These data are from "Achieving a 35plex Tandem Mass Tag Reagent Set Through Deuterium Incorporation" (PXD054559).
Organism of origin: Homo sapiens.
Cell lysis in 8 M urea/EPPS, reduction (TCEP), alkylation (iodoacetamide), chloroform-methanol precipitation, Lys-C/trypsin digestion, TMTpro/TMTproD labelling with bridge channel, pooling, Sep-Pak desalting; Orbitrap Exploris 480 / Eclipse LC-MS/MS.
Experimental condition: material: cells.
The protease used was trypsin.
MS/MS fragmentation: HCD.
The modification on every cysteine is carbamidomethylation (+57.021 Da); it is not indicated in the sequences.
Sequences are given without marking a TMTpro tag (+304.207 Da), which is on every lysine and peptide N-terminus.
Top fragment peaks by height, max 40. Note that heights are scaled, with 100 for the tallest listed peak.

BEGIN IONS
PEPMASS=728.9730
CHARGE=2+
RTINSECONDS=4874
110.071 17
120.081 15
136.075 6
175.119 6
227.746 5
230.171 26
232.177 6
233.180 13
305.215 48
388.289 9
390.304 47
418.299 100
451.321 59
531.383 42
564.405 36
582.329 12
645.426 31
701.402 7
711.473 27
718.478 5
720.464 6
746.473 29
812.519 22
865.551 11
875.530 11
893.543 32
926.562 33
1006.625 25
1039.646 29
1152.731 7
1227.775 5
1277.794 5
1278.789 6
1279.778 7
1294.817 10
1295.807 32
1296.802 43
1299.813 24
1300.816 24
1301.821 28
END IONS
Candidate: IINTFLK - 99%
Calculated mass: 1455.9310 Da | Error: +0.3 ppm | Intensity explained: 67% | Backbone bonds with an ion: 6 of 6 | From protein: Dynein axonemal assembly factor 5 (DNAAF5, Q86Y56) | Location: 724-730 | Observed mass: 1455.931 Da | Order not shown by the fragments: none
Annotated peaks:
y1 451.321
y2 564.405
y3 711.473
y4 812.519
y5 926.562
y6 1039.646
b1 418.299
b2 531.383
b3 645.426
b4 746.473
b5 893.543
b6 1006.625
b5-H2O 875.530
a1 390.304
a4 718.478
a5 865.551
parent-NH3²⁺ 720.464
imm(F) 120.081
intact tag 305.215